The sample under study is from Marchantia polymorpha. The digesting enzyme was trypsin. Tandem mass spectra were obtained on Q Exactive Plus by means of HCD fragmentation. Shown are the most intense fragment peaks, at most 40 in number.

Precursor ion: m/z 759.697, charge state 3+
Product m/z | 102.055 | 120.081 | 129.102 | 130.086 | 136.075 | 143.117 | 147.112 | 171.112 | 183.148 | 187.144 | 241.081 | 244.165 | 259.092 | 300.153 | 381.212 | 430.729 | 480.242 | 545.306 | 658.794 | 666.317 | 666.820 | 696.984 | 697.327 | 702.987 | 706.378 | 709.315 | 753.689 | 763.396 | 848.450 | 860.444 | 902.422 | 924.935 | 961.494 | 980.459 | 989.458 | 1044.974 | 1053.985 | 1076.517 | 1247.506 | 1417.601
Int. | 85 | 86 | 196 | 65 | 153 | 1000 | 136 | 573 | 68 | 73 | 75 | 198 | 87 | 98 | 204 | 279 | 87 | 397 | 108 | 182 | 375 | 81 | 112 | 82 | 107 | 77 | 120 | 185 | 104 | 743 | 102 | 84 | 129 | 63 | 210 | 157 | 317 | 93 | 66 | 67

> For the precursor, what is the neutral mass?
2276.069 Da = 3 × (m/z − 1.00728).

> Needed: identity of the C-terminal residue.
It is lysine (K).

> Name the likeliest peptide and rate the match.
AVEEEEKEKEDTPGPLDSFK (prob. 99%)

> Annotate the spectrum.
147.112: y1, 381.212: y3, 706.378: y6, 763.396: y7, 860.444: y8, 430.729: y8++, 961.494: y9, 1076.517: y10, 924.935: y16++, 989.458: y17++, 1053.985: y18++, 702.987: y18+++, 171.112: b2, 300.153: b3, 658.794: b11++, 709.315: b12++, 129.102: y1-H2O, 130.086: y1-NH3, 980.459: y17-H2O++, 1044.974: y18-H2O++, 143.117: a2, 753.689: precursor-H2O+++, 241.081: int(EE-H2O), 259.092: int(EE), 480.242: int(PGPLD), 102.055: Imm-E, 120.081: Imm-F